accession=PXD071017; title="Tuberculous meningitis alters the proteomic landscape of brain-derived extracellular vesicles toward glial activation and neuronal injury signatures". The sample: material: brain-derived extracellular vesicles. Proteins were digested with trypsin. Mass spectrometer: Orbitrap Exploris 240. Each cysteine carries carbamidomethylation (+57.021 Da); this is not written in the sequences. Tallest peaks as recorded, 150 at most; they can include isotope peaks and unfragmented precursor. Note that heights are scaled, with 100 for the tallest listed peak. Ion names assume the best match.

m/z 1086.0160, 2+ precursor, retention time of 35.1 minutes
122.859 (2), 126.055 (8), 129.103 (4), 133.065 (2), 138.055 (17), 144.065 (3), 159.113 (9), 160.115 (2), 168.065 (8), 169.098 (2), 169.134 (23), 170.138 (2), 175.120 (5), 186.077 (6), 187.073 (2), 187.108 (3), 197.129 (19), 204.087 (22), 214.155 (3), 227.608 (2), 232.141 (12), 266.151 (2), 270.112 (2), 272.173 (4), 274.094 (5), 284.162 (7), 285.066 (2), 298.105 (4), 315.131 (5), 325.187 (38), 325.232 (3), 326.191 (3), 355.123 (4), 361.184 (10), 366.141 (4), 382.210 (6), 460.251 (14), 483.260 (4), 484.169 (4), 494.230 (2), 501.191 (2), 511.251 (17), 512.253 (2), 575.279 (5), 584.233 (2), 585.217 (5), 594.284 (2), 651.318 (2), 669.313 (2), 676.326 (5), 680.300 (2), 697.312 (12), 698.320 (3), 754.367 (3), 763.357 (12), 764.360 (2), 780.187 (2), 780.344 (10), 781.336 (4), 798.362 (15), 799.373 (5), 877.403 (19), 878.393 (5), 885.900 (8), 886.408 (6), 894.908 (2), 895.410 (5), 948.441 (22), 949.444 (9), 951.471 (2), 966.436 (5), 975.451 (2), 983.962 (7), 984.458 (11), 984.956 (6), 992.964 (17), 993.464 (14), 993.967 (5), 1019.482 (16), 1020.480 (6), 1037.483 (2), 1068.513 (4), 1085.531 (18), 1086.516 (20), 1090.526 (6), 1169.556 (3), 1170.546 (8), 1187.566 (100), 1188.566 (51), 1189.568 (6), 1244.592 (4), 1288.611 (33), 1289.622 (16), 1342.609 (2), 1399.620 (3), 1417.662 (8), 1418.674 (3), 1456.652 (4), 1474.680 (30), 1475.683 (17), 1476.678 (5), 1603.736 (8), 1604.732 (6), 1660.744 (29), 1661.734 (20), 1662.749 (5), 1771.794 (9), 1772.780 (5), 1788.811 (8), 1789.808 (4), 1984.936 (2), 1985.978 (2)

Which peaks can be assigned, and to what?
m/z 175.120: y1 +R
m/z 232.141: y2 +G
m/z 361.184: y3 +E
m/z 460.251: y4 +V
m/z 575.279: y5 +D
m/z 676.326: y6 +T
m/z 763.357: y7 +S
m/z 877.403: y8 +N
m/z 948.441: y9 +A
m/z 1019.482: y10 +A
m/z 1090.526: y11 +A
m/z 1187.566: y12 +P
m/z 594.284: y12 2+
m/z 1288.611: y13 +T
m/z 1417.662: y14 +E
m/z 1474.680: y15 +G
m/z 1603.736: y16 +E
m/z 1660.744: y17 +G
m/z 1788.811: y18 +Q
m/z 894.908: y18 2+
m/z 1984.936: y20 +PV
m/z 992.964: y20 2+
m/z 187.108: b2 +SV
m/z 284.162: b3 +P
m/z 754.367: b8
m/z 984.458: b10 +ET
m/z 1169.556: y12-H2O
m/z 1170.546: y12-NH3
m/z 1456.652: y15-H2O
m/z 1771.794: y18-NH3
m/z 885.900: y18-H2O 2+
m/z 983.962: y20-H2O 2+
m/z 169.098: b2-H2O
m/z 266.151: b3-H2O
m/z 966.436: b10-H2O
m/z 159.113: a2
m/z 169.134: internal VP-CO
m/z 187.073: internal GE
m/z 197.129: internal VP
m/z 315.131: internal QGE
m/z 325.187: internal PVQ
m/z 382.210: internal PVQG
m/z 511.251: internal PVQGE
m/z 160.115: a2 isotope
m/z 170.138: internal VP-CO isotope
m/z 326.191: internal PVQ isotope
m/z 512.253: internal PVQGE isotope
m/z 764.360: y7 isotope
m/z 886.408: y18-H2O 2+ isotope
m/z 949.444: y9 isotope
m/z 993.464: y20 2+ isotope
m/z 993.967: y20 2+ 2nd isotope
m/z 1020.480: y10 isotope
m/z 1188.566: y12 isotope
m/z 1189.568: y12 2nd isotope
m/z 1289.622: y13 isotope
m/z 1418.674: y14 isotope
m/z 1475.683: y15 isotope
m/z 1476.678: y15 2nd isotope
m/z 1604.732: y16 isotope
m/z 1661.734: y17 isotope
m/z 1662.749: y17 2nd isotope
m/z 1789.808: y18 isotope

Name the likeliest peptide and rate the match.
SVPVQGEGETPAAANSTDVEGR, probability 0.99

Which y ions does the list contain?
y1, y2, y3, y4, y5, y6, y7, y8, y9, y10, y11, y12, y13, y14, y15, y16, y17, y18 and y20.

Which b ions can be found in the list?
b2, b3, b8 and b10.

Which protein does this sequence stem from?
General vesicular transport factor p115 (USO1, A0A5F9CGJ2), residues 834 to 855.